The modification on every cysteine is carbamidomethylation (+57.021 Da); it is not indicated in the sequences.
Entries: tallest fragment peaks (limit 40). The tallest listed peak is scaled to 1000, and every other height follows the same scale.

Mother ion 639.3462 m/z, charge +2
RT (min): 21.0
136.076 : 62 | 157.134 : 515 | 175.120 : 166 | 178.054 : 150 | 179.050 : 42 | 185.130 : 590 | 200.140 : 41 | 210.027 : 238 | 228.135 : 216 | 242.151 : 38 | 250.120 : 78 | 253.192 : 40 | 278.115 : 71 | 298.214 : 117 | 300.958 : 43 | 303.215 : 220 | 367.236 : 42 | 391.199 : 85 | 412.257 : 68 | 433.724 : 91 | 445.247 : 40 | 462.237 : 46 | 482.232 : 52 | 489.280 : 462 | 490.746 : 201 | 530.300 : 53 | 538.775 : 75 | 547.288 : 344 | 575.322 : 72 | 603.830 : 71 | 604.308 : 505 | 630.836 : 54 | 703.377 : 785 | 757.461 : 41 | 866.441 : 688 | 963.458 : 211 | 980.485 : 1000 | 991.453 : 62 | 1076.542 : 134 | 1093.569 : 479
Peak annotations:
m/z 175.12: y(1)
m/z 303.22: y(2)
m/z 489.28: y(4)
m/z 604.31: y(5)
m/z 703.38: y(6)
m/z 866.44: y(7)
m/z 433.72: y(7)^2
m/z 980.49: y(8)
m/z 490.75: y(8)^2
m/z 1093.57: y(9)
m/z 547.29: y(9)^2
m/z 603.83: y(10)^2
m/z 185.13: b(2)
m/z 298.21: b(3)
m/z 412.26: b(4)
m/z 575.32: b(5)
m/z 963.46: y(8)-17
m/z 482.23: y(8)-17^2
m/z 1076.54: y(9)-17
m/z 538.78: y(9)-17^2
m/z 157.13: a(2)
m/z 630.84: parent-17^2
m/z 200.14: internal LN-28
m/z 228.14: internal LN
m/z 250.12: internal NY-28
m/z 278.12: internal NY
m/z 391.20: internal LNY
m/z 136.08: Y immonium
Best hit: ALLNYVDGEKR (prob. 99%)
PTMs: none
Calculated monoisotopic mass: 1276.6776 Da
Precursor mass error: +0.2 ppm
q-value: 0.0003
Species: Kuenenia stuttgartiensis
Measured neutral mass: 1276.678 Da
Termini: one end was not made by the enzyme

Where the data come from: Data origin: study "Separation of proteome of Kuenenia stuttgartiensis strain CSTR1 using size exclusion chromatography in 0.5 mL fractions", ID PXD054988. Derived from Candidatus Kuenenia stuttgartensis. Experimental condition: run type: fraction series; strain: CSTR1; material: cell extract; extract: size exclusion fraction F4 (0.5 mL); fraction: F4. Protease used: trypsin. The measurements used Orbitrap Fusion as the mass spectrometer and HCD for fragmentation.